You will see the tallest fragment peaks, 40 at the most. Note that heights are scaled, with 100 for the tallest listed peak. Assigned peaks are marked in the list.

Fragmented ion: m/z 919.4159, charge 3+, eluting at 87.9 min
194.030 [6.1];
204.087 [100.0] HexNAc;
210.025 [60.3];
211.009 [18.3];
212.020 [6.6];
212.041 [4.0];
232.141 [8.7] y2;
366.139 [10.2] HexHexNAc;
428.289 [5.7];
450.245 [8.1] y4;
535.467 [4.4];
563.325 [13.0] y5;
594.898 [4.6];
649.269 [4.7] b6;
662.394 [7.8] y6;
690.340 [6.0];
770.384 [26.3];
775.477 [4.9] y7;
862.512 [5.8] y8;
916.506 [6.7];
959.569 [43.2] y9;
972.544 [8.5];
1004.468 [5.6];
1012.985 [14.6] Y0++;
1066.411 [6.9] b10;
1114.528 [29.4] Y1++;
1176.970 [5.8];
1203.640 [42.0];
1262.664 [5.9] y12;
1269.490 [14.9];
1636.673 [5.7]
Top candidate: SSC(+57.02)GKEN(+730.26)TSDPSLVIAFGR selected as M+1
How sure: 0.90
Formula: C112H183N27O51S | Calculated monoisotopic mass: 2754.2277 Da | Intensity explained: 53% | Protein match: Lysosome-associated membrane glycoprotein 1 (LAMP1, P11279) | Measured neutral mass: 2755.226 Da (M+1 peak) | Order taken from the database: S1-E6, T8-D10, A16-F17, G18-R19

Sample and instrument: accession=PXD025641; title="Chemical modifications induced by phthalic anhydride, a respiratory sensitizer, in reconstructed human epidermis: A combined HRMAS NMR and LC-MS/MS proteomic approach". The analysed material came from Homo sapiens. Sample conditions: material: reconstructed human epidermis; treatment: phthalic anhydride (13C). Proteolysis: trypsin. Run on Q Exactive HF.